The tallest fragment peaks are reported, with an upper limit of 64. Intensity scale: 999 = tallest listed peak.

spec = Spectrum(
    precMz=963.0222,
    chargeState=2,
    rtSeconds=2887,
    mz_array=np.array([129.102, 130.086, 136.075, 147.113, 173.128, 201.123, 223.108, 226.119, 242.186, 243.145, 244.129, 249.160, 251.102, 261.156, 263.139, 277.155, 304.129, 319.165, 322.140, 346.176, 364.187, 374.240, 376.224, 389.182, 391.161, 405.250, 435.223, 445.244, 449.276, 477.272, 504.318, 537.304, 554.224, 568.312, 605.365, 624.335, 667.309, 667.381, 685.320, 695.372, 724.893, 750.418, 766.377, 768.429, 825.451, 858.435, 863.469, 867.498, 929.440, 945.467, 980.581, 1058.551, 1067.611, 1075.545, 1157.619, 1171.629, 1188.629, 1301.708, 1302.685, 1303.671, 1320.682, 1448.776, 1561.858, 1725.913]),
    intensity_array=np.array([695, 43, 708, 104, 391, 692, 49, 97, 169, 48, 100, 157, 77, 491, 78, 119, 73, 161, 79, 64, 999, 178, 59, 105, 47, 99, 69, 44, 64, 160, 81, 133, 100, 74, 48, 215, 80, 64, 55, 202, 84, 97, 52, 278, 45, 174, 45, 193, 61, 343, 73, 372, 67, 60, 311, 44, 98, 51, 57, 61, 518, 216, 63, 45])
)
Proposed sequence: TVYLKYVLSYASYINK
P(correct): 0.99
PTMs: none
Elemental formula: C93H141N19O25
Share of listed intensity explained: 88%
Bonds covered: 14 of 15
Measured neutral mass: 1924.030 Da
Order taken from the database: T1-V2
Peak assignments: 147.113 -> y_1, 261.156 -> y_2, 374.240 -> y_3, 537.304 -> y_4, 624.335 -> y_5, 695.372 -> y_6, 858.435 -> y_7, 945.467 -> y_8, 1058.551 -> y_9, 1157.619 -> y_10, 1320.682 -> y_11, 1448.776 -> y_12, 724.893 -> y_12^2, 1561.858 -> y_13, 201.123 -> b_2, 364.187 -> b_3, 477.272 -> b_4, 605.365 -> b_5, 768.429 -> b_6, 867.498 -> b_7, 980.581 -> b_8, 1067.611 -> b_9, 1301.708 -> b_11, 129.102 -> y_1-18, 130.086 -> y_1-17, 243.145 -> y_2-18, 244.129 -> y_2-17, 346.176 -> b_3-18, 750.418 -> b_6-18, 173.128 -> a_2, 449.276 -> a_4, 223.108 -> SY-28 internal, 242.186 -> LK internal, 249.160 -> YL-28 internal, 251.102 -> SY internal, 263.139 -> VY internal, 277.155 -> YL internal, 304.129 -> SYA-18 internal, 322.140 -> SYA internal, 376.224 -> VYL internal, 405.250 -> YLK internal, 435.223 -> LSYA internal, 504.318 -> VYLK internal, 568.312 -> YLKY internal, 136.075 -> Y immonium

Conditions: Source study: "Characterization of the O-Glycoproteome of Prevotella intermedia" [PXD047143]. The sample was sourced from Prevotella intermedia ATCC 25611 = DSM 20706. Prevotella intermedia was fractionated into membrane, soluble, detergent-extracted inner membrane and outer membrane vesicle samples to characterise its O-glycoproteome. Some membrane and vesicle samples were partially deglycosylated with trifluoromethanesulfonic acid. Proteins were separated by SDS-PAGE into 12 gel segments, digested and analysed by LC-MS/MS. Experimental condition: strain: ATCC 25611. Proteins were subjected to digestion with trypsin. Instrument: Orbitrap Fusion Lumos.